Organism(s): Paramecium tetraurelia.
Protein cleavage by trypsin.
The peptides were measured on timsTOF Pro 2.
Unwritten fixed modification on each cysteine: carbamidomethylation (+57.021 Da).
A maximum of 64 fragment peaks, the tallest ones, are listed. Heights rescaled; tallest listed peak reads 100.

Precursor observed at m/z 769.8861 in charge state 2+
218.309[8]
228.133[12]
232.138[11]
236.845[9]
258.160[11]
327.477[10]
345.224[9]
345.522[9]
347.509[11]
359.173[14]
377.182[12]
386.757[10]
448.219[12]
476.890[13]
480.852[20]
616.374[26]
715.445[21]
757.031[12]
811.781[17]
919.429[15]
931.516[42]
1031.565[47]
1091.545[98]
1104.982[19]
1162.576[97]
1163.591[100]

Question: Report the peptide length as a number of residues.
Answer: A total of 14 residues.

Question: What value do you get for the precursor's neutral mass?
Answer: 1537.758 Da, from (m/z − 1.00728) × 2.

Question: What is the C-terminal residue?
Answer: Arginine, R.

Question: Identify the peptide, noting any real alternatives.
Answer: FTQACSEVSALLGR
Est. probability: 99%

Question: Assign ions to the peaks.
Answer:
y2+ 232.138
y3+ 345.224
b3-H2O+ 359.173
b3+ 377.182
b4+ 448.219
y6+ 616.374
y7+ 715.445
y9+ 931.516
y10+ 1091.545
y11+ 1162.576